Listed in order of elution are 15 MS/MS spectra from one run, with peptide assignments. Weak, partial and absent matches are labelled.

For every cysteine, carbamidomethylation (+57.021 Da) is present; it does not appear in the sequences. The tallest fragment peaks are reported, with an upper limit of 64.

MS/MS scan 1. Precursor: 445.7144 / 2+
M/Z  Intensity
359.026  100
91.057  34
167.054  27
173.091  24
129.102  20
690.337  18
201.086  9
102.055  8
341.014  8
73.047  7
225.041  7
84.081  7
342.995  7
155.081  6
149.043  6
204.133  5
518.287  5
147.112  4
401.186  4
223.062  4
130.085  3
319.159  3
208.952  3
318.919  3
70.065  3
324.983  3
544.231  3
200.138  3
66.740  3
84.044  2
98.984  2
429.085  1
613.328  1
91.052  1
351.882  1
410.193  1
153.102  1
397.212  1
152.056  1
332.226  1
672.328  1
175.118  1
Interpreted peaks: 147.112: y1, 319.159: y3, 518.287: y5, 690.337: y7, 410.193: y8^2+, 201.086: b2, 129.102: y1-H2O, 130.085: y1-NH3, 672.328: y7-H2O, 401.186: y8-H2O^2+, 173.091: a2, 84.044: immonium E-H2O, 84.081: immonium K-NH3, 102.055: immonium E
Best candidate: AEGDAKGDK
Certainty: fairly confident

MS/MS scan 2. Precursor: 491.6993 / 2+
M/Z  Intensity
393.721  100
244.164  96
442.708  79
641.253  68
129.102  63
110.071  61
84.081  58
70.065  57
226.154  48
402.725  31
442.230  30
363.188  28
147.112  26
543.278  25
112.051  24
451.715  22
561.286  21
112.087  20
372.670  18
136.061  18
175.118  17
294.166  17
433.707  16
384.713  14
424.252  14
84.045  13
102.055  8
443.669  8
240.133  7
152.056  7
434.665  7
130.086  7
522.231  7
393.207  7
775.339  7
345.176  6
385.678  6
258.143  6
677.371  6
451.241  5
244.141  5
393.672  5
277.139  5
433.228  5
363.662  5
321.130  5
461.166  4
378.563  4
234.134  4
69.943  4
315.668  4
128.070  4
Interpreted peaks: 147.112: y1, 244.164: y2, 522.231: y4, 294.166: b2, 461.166: b3, 129.102: y1-H2O, 130.086: y1-NH3, 226.154: y2-H2O, 424.252: y4-H3PO4, 277.139: b2-NH3, 363.188: b3-H3PO4, 641.253: b5-H3PO4, 321.130: b5-H3PO4^2+, 442.708: parent-H3PO4^2+, 70.065: immonium P, 84.081: immonium K-NH3, 110.071: immonium H, 112.087: immonium R-NH3
Best candidate: HRS[+79.9663]PT[+79.9663]PK
Certainty: leaning

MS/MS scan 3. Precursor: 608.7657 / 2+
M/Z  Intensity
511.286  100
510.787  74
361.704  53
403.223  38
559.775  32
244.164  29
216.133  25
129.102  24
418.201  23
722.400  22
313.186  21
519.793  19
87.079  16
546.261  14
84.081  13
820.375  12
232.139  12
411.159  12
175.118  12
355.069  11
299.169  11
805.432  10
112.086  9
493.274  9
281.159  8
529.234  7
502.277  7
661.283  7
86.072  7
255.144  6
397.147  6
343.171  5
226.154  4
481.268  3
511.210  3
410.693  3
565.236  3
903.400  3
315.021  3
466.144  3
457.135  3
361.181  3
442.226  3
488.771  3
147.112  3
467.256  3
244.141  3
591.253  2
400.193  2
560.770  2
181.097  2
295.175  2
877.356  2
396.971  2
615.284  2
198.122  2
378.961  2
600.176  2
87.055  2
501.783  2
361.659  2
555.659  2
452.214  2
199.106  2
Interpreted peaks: 175.118: y1, 820.375: y6, 410.693: y6^2+, 216.133: b2, 397.147: b3, 591.253: b5, 244.141: y2-H3PO4, 722.400: y6-H3PO4, 361.704: y6-H3PO4^2+, 452.214: y7-H3PO4^2+, 198.122: b2-H2O, 199.106: b2-NH3, 299.169: b3-H3PO4, 493.274: b5-H3PO4, 559.775: parent-H3PO4^2+, 84.081: immonium K-NH3, 112.086: immonium R-NH3
Best candidate: SKT[+79.9663]PPRQS[+79.9663]R
Certainty: fairly confident

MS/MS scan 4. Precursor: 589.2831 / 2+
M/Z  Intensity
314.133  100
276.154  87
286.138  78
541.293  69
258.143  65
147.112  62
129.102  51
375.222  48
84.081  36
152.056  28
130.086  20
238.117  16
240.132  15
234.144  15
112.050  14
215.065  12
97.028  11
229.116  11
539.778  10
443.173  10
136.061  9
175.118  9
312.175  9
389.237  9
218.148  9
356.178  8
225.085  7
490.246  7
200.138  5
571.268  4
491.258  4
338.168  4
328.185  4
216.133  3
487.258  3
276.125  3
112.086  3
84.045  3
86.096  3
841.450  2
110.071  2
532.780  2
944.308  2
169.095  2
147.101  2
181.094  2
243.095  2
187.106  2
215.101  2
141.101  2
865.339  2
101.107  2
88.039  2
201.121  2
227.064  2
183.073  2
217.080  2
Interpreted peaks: no assignments
Best candidate: unidentified

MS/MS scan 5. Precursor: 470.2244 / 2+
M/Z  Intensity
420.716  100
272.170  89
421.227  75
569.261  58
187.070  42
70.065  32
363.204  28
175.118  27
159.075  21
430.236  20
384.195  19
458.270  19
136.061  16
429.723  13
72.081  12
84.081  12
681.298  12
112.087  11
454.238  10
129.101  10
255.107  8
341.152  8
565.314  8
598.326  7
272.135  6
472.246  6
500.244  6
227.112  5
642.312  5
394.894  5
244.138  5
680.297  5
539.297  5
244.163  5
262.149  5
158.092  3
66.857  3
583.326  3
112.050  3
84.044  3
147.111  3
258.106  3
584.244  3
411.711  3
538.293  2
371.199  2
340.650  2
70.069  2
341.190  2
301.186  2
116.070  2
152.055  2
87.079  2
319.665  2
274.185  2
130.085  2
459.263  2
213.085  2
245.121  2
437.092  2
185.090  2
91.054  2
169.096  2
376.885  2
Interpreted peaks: 175.118: y1, 187.070: b2, 258.106: b3, 598.326: b6, 158.092: y1-NH3, 244.138: y2-H3PO4, 159.075: a2, 421.227: parent-H3PO4^2+, 112.087: immonium R-NH3
Best candidate: ADALARS[+79.9663]R
Certainty: tentative

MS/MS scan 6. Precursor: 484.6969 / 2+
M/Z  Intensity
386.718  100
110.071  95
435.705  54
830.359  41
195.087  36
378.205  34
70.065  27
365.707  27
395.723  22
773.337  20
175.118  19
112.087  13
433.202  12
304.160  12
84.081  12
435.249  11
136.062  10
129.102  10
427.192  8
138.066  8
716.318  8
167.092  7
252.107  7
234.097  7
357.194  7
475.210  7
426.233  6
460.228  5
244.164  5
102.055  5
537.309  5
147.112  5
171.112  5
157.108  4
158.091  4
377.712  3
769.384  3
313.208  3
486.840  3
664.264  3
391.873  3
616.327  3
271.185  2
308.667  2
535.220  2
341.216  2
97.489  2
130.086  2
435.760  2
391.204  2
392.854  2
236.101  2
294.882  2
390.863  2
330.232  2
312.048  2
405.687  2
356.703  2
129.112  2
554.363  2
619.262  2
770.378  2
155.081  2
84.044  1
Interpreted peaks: no assignments
Best candidate: none found

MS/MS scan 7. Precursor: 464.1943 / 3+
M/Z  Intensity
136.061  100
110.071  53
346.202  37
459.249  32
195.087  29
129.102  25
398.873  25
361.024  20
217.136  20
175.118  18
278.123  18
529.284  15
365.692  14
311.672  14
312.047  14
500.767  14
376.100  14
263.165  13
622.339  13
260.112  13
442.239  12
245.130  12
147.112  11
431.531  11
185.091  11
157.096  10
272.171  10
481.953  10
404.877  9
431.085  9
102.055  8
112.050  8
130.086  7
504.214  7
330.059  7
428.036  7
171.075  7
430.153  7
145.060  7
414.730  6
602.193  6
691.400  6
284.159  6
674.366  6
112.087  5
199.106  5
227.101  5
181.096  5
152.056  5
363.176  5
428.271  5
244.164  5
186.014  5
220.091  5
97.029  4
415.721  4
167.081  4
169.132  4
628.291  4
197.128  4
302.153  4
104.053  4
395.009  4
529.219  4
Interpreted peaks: 175.118: y1, 428.271: y3, 263.165: y4^2+, 195.087: b2, 376.100: b3, 602.193: b5, 691.400: y6-H3PO4, 346.202: y6-H3PO4^2+, 459.249: y8-H3PO4^2+, 278.123: b3-H3PO4, 504.214: b5-H3PO4, 431.531: parent-H3PO4^3+, 102.055: immonium E, 110.071: immonium H, 112.087: immonium R-NH3
Best candidate: HGT[+79.9663]PEPS[+79.9663]PPRR
Certainty: leaning

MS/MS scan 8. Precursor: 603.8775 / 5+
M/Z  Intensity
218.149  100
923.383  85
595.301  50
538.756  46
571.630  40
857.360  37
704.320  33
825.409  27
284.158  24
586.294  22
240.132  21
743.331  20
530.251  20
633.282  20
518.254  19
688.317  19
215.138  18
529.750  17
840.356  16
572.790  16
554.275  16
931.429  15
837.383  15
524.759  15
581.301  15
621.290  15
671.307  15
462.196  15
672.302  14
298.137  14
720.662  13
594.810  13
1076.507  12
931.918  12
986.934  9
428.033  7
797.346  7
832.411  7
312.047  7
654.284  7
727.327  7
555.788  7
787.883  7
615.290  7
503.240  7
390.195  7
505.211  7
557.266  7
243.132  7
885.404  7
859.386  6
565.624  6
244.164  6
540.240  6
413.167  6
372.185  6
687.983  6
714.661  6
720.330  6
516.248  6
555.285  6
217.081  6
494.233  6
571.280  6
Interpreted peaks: no assignments
Best candidate: no peptide assigned

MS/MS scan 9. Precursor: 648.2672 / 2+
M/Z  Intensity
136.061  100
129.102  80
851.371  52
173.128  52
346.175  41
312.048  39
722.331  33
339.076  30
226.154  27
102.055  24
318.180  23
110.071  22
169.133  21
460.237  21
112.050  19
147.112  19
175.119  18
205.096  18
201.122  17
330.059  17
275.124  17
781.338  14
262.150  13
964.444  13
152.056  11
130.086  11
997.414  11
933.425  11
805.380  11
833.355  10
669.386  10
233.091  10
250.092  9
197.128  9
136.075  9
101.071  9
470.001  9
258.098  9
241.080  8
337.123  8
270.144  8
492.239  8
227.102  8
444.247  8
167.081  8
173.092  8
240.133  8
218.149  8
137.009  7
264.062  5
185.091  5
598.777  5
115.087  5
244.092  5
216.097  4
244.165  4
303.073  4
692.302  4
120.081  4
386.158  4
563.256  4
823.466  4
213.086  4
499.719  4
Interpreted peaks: 175.119: y1, 262.150: y2, 492.239: y4, 722.331: y6, 851.371: y7, 964.444: y8, 833.355: y7-H2O, 233.091: b2-H3PO4, 346.175: b3-H3PO4, 303.073: a2, 598.777: parent-H3PO4^2+, 102.055: immonium E, 136.075: immonium Y
Best candidate: S[+79.9663]YIETETESR via the M+1 peak
Certainty: fairly confident

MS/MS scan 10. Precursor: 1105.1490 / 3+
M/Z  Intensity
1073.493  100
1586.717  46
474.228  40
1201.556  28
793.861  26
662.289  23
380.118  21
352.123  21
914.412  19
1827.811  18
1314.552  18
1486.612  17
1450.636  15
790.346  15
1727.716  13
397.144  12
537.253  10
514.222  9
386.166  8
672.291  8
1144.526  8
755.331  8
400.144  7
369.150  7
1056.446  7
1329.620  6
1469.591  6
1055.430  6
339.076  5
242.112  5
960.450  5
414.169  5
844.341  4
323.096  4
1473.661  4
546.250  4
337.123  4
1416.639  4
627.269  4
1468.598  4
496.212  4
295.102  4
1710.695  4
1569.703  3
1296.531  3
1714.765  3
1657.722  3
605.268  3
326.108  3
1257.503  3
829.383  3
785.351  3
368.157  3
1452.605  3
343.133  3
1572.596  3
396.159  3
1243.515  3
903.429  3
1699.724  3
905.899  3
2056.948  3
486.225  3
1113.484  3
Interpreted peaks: 605.268: y5, 662.289: y6, 790.346: y7, 903.429: y8, 960.450: y9, 1450.636: y31^2+, 343.133: b4, 414.169: b5, 326.108: b4-NH3, 396.159: b5-H2O, 397.144: b5-NH3, 1468.598: b33-NH3^2+
Best candidate: GNNGAPGNDGAKGDTGAPGAPGS[+79.9663]QGAPGLQGM[+15.9949]PGER
Certainty: tentative

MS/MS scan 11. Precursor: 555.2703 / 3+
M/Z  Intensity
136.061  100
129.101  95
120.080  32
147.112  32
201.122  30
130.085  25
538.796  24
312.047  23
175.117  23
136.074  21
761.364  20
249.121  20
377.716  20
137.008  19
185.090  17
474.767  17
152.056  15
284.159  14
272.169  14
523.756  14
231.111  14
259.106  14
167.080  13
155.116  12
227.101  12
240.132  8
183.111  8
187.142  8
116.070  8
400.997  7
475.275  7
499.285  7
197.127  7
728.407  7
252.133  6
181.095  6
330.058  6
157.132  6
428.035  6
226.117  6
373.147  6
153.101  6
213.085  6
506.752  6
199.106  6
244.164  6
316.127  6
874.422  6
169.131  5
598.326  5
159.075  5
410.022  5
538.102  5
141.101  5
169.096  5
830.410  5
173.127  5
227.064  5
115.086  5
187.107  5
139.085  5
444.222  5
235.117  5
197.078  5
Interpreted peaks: no assignments
Best candidate: not identified

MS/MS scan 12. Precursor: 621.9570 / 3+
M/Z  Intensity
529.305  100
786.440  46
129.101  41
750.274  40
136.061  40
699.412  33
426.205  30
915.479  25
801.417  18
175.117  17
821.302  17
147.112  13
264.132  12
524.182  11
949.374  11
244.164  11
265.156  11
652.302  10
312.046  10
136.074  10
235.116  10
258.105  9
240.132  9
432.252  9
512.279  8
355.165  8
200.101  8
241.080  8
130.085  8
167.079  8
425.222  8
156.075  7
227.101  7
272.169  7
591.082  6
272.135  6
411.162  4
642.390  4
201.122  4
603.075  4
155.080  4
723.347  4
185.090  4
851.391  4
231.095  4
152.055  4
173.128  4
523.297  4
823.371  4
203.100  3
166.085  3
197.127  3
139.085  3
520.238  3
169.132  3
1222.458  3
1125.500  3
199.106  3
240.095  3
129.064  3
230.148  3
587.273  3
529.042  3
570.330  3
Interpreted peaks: no assignments
Best candidate: unknown

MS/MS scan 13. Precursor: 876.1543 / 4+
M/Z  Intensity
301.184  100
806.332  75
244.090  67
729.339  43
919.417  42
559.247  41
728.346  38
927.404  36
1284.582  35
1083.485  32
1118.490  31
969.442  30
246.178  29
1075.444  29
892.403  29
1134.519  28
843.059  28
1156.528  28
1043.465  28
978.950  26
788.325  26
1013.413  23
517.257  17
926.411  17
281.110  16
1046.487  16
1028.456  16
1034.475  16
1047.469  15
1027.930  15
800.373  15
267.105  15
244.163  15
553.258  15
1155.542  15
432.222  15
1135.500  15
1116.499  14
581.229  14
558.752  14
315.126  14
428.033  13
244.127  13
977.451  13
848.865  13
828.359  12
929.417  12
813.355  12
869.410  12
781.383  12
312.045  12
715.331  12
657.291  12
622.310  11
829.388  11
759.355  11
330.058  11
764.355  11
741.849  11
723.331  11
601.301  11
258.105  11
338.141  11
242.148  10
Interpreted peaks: no assignments
Best candidate: no confident match

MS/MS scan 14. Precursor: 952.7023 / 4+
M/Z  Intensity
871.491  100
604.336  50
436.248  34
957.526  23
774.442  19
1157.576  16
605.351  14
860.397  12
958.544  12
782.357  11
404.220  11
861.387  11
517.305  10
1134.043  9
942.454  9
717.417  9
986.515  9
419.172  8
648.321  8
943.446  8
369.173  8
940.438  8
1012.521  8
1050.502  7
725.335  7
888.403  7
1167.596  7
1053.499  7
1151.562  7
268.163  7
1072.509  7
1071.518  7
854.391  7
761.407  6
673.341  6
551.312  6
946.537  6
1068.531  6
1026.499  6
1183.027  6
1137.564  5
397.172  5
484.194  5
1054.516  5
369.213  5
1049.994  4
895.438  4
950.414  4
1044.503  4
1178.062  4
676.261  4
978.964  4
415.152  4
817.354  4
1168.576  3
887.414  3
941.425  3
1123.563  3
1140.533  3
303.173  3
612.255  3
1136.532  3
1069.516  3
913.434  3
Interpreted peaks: no assignments
Best candidate: no confident match

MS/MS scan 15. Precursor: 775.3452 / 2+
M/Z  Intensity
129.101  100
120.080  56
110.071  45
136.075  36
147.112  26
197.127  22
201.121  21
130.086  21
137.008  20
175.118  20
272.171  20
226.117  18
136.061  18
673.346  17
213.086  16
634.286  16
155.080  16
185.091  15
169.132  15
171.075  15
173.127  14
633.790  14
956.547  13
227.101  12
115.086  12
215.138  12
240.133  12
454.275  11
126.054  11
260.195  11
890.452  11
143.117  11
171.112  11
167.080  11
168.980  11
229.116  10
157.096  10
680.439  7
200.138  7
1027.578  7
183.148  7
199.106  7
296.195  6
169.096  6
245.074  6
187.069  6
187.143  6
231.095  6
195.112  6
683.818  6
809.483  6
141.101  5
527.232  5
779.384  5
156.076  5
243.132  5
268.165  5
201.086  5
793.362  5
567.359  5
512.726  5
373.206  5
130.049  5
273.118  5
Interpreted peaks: no assignments
Best candidate: none found

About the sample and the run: Organisms in this study: Macaca mulatta and Rattus norvegicus. Protein digestion was performed with trypsin. Acquired on Q Exactive.